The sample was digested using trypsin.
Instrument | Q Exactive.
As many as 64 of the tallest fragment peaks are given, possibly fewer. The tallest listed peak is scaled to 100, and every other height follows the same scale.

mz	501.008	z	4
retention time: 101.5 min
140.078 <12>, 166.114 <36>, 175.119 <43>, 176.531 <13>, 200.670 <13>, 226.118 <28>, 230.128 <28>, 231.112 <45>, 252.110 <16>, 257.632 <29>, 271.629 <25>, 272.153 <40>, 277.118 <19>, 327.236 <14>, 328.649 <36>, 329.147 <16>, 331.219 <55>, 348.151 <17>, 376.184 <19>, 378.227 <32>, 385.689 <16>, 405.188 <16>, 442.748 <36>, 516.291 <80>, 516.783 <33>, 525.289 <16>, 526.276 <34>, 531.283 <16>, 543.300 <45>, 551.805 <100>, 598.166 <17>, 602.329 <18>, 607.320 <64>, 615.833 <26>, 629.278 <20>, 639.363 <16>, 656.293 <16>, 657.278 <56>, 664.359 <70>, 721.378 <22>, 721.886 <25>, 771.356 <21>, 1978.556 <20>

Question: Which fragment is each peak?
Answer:
y2 2+ 166.114
y1 175.119
int. PQ 226.118
int. HN 252.110
b4-H2O 2+ 271.629
y4 2+ 272.153
int. FE 277.118
b5-H2O 2+ 328.649
b5-NH3 2+ 329.147
y2 331.219
int. FEV 376.184
y6 2+ 378.227
b3-H2O 405.188
y7 2+ 442.748
y8 2+ 516.291
y4-H2O 525.289
y4-NH3 526.276
y4 543.300
y9 2+ 551.805
y10-NH3 2+ 607.320
y10 2+ 615.833
y5-NH3 639.363
b5-H2O 656.293
b5-NH3 657.278
y11 2+ 664.359
y12 2+ 721.378
y12 2+ M+1 721.886
b6 771.356

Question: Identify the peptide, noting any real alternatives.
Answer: QFFHNPQAFEVIPDRR 0.99

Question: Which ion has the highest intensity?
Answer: The ion y9 2+ gives the peak at m/z 551.805; it corresponds to the last 9 residues (AFEVIPDRR), charge 2+.

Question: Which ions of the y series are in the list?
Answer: y1, y2, y4, y6, y7, y8, y9, y10, y11 and y12.